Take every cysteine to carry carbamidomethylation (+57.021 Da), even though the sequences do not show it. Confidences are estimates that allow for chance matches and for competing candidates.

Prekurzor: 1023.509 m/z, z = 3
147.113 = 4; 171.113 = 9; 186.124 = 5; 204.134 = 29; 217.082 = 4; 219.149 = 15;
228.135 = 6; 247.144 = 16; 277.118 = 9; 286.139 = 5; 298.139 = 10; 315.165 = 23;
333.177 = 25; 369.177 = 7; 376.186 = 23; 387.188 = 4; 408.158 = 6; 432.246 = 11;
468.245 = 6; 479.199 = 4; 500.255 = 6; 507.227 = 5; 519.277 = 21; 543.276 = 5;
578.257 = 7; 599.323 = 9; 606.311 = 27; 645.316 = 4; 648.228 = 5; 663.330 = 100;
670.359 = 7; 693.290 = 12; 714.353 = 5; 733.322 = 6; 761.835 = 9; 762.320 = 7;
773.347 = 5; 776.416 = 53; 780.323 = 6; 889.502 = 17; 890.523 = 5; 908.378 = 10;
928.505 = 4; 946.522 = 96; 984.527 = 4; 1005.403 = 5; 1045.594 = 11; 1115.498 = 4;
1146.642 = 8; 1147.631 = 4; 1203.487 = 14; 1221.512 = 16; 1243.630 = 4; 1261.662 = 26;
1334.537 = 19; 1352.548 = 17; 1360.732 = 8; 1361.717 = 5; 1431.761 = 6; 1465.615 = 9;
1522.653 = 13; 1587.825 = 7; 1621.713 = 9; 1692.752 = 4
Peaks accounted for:
663.330 y_7
946.522 y_10
776.416 y_8
204.134 y_2
606.311 y_6
1261.662 y_13
333.177 y_3
315.165 y_3-H2O
376.186 b_3
519.277 y_5
889.502 y_9
247.144 b_2
1221.512 b_11
219.149 a_2
693.290 b_6
432.246 y_4
1045.594 y_11
908.378 b_8
277.118 int FE
171.113 int IG
1360.732 y_14
1146.642 y_12
408.158 int FEM
1431.761 y_15
780.323 b_7
228.135 int GVA
507.227 b_4
1005.403 b_9-H2O
286.139 int AVD
186.124 y_2-H2O
387.188 int AVDT
147.113 y_1
217.082 int DT
928.505 y_10-H2O
479.199 int FEMA
645.316 y_7-H2O
Best match: VFEMADSQDPTM(ox)IGVAVDTVGILGSSVEGK
Confidence in the match: 0.90
Molecular formula: C131H214N32O48S2; Cleavages seen: 22 of 29; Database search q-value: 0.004

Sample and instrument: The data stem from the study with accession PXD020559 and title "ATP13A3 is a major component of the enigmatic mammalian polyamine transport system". The sample is from Cricetulus griseus. The study asks why mutant Chinese hamster ovary cells (CHO-MG) take up less polyamine and resist the polyamine synthesis inhibitor MGBG. Label-free membrane proteomics compared four biological replicates each of wild-type CHO and CHO-MG cells, alongside genome sequencing and knockdown or complementation of ATP13A3. The sample: strain: CHO cells; material: cells; extract: membrane fraction. Cleaved with trypsin. The measurements were made on Q Exactive HF. Fragment peaks have been charge-reduced to 1+ wherever their charge could be determined.